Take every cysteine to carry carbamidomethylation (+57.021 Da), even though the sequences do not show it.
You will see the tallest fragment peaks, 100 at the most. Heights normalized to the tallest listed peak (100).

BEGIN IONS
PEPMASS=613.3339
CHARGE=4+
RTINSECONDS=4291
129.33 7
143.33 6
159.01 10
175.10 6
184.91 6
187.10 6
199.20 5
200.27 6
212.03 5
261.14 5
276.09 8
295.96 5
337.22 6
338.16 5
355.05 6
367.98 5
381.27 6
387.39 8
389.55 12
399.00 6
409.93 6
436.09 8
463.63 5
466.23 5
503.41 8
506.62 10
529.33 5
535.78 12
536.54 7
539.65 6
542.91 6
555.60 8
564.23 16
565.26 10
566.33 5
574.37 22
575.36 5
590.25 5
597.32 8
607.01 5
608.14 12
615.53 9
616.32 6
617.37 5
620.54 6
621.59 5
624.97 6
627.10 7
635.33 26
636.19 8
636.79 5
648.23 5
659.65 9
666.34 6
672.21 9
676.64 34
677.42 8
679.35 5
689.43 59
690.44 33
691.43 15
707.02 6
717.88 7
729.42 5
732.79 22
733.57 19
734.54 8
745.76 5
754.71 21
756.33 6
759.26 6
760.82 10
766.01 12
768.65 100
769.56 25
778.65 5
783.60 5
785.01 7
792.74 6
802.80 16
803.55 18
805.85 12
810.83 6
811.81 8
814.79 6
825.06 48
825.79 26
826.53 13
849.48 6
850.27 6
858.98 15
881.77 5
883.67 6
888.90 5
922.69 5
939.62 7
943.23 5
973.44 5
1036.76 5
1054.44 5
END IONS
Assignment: LNDRDPQRIDAGLALIDANLTR
Confidence: very high, 99%
Other candidates: nothing close
Elemental formula: C103H176N34O35
Precursor error: +1.1 ppm
Intensity explained: 33%
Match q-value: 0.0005
Source protein: 3-hydroxybutyryl-CoA dehydrogenase (hbdA, A0A1P8QWF7)
Observed mass: 2449.306 Da
Stretches of unproven order: L1-I9, D10-G12, L13-A14, L20-R22
Labelled peaks:
389.55  y3
503.41  y4
574.37  y5
689.43  y6
802.80  y7
672.21  y13 2+
676.64  b12 2+
768.65  b14 2+
825.06  b15 2+
200.27  a2
575.36  y5 M+1
690.44  y6 M+1

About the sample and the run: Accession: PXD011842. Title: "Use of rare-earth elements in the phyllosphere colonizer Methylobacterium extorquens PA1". Taxonomy: Methylorubrum extorquens PA1. Conditions of this sample: strain: PA1; material: bacterial cells. Peptides were produced with trypsin as the protease. Spectra were recorded on Orbitrap Fusion using HCD fragmentation. Expect fragment mass errors of up to 0.5 m/z.